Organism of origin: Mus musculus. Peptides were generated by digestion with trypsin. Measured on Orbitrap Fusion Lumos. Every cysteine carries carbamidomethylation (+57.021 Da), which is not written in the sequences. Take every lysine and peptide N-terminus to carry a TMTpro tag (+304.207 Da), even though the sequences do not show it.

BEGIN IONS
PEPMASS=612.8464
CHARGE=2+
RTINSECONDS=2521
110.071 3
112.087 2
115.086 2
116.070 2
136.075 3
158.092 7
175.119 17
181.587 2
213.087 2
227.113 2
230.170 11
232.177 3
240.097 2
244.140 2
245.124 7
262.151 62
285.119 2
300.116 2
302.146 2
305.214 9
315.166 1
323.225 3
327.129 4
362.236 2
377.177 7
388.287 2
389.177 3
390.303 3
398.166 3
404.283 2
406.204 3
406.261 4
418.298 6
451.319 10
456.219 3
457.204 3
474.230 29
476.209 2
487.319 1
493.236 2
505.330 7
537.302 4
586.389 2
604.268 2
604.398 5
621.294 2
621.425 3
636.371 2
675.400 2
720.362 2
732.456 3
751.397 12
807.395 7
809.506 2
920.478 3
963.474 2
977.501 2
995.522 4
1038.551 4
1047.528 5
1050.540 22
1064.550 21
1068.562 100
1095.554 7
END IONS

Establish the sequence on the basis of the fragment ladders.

Given a precursor m/z of 612.8464 and a charge of 2+, the neutral mass equals 1223.678 Da.

y ladder, read from the C-terminal end, beginning with water plus a proton (19.018):
y1 175.119: +156.101 = R
y2 262.151: +87.032 = S
y4 406.204: +144.053 = a gap consistent with G + S
y5 493.236: +87.032 = S
y6 621.294: +128.058 = Q
y7 720.362: +99.068 = V
y8 807.395: +87.033 = S
Step from the final y ion to the whole peptide (MH+): 417.29 = L/I with the terminal +304.21

Stepping through the b ions from the N-terminus, beginning from a proton (1.007):
b1 418.298: +417.291 = L/I with the terminal +304.21
b2 505.330: +87.032 = S
b3 604.398: +99.068 = V
b4 732.456: +128.058 = Q

Combined: LSVQS[144.053]SR. These steps give only the mass of each gap. L stands for leucine or isoleucine, which have the same mass.

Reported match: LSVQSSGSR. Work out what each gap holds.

144.053 = SG (calculated 144.053)
The peptide's calculated mass is 1223.679 Da.

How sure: 0.99
Labelled peaks:
175.119 y1
262.151 y2
406.204 y4
493.236 y5
621.294 y6
720.362 y7
807.395 y8
418.298 b1
505.330 b2
604.398 b3
732.456 b4
158.092 y1-NH3
244.140 y2-H2O
245.124 y2-NH3
302.146 y3-NH3
389.177 y4-NH3
476.209 y5-NH3
604.268 y6-NH3
487.319 b2-H2O
586.389 b3-H2O
390.303 a1
315.166 int(SVQ)
112.087 immonium R-NH3
305.214 cleaved tag